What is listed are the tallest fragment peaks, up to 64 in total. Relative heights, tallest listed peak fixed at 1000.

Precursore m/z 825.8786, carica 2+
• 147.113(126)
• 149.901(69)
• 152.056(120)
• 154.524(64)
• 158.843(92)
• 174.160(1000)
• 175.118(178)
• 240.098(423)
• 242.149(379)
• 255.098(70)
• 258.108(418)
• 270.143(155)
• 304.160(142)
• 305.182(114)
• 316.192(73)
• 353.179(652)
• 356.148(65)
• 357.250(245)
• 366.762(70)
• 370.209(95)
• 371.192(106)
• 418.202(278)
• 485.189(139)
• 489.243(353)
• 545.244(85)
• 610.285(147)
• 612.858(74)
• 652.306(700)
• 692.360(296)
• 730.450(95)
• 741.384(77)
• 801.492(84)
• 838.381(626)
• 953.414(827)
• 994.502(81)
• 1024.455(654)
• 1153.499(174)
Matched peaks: y1 +R (175.118), y2 +E (304.160), y3 +N (418.202), y4 +A (489.243), y5 +Y (652.306), y6 +W (838.381), y7 +N[Deamidated] (953.414), y8 +A (1024.455), y9 +E (1153.499), b3 +QQL (370.209), b2-NH3 (240.098), b3-NH3 (353.179), b5-NH3 (610.285), internal-QL (242.149), internal-QE (258.108), internal-LQE (371.192)
Plausible peptides:
1. QQLQEAN[Deamidated]WYANER 0.99
PTMs: deamidation on N7 | Monoisotopic mass: 1649.7434 Da | Share of listed intensity explained: 66% | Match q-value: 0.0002 | Residues whose order the peaks leave open: Q1-L3

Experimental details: Organism: Caenorhabditis elegans. The sample: material: whole worm lysate, RNA bait pulldown; time: gravid adult; medium: NGM plates with E. coli HB101. Digestion of the proteins employed trypsin. Which instrument? Q Exactive. The peak lists were processed by MaxQuant, which moves fragments of known charge to their 1+ m/z.